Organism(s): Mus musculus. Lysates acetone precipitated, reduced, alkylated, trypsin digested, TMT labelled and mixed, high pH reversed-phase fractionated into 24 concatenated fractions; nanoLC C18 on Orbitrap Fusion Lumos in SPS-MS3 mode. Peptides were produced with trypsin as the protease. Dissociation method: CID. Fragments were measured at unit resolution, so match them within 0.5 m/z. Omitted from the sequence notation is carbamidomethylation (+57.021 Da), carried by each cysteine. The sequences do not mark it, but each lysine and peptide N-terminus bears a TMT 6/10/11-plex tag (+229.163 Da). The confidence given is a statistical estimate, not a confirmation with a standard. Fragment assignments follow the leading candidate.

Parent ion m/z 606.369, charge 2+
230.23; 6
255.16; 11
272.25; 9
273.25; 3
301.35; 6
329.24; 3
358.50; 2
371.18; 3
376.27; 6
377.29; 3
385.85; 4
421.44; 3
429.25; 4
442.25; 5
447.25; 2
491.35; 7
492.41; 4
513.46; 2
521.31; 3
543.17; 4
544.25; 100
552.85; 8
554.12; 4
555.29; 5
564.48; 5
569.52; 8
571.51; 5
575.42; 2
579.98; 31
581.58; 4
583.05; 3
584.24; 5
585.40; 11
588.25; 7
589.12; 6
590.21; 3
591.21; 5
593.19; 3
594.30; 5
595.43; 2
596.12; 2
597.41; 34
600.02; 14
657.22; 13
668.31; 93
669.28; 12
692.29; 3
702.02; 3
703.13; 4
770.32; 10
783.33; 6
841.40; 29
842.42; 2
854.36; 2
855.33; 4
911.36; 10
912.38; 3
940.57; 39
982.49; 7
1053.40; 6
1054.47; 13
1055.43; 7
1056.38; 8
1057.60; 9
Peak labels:
- 255.16: y2-NH3
- 272.25: y2
- 371.18: y3
- 429.25: b2
- 442.25: y4
- 544.25: b3
- 555.29: y5
- 597.41: p-H2O²⁺
- 657.22: b4
- 668.31: y6
- 669.28: y6+i
- 770.32: b5
- 783.33: y7
- 841.40: b6
- 842.42: b6+i
- 911.36: y8
- 912.38: y8+i
- 940.57: b7
Top hit: AQDLLAVPR
Probability: 0.99
Chemical formula: C51[13C]4H95N14[15N]O15
Cleavages seen: 7 of 8
Species: Mus musculus
Observed mass: 1210.723 Da
Order not shown by the fragments: P8-R9